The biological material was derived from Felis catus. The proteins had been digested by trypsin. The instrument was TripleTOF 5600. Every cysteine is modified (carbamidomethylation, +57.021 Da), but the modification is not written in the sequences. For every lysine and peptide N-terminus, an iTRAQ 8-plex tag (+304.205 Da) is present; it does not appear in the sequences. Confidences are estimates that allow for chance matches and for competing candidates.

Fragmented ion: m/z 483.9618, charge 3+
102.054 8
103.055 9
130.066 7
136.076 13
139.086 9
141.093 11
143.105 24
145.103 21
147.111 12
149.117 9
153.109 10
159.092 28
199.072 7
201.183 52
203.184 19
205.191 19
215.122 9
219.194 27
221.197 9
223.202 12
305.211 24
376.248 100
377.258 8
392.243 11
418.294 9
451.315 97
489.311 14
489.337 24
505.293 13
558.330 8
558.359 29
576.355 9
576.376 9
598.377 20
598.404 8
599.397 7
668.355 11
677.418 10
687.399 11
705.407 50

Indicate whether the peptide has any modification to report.
No modifications to list.

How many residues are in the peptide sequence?
7 residues in total.

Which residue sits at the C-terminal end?
That is lysine (K).

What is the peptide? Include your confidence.
AISEFFK
Assignment confidence: 90%

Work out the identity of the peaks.
102.054,imm(E)
305.211,whole tag
376.248,b1
451.315,y1
489.337,b2
558.359,b3-H2O
576.376,b3
598.377,y2
687.399,b4-H2O
705.407,b4

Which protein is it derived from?
Calponin-homology (CH) domain-containing protein (FLNB, A0ABI7YC43), residues 1478 to 1484.

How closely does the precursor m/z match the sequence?
The expected m/z is 483.9569, making the error +10.1 ppm.

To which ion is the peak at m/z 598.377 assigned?
It is y2 at m/z 598.377: the last 2 residues (FK), charge 1+.

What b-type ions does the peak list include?
b1, b2, b3 and b4.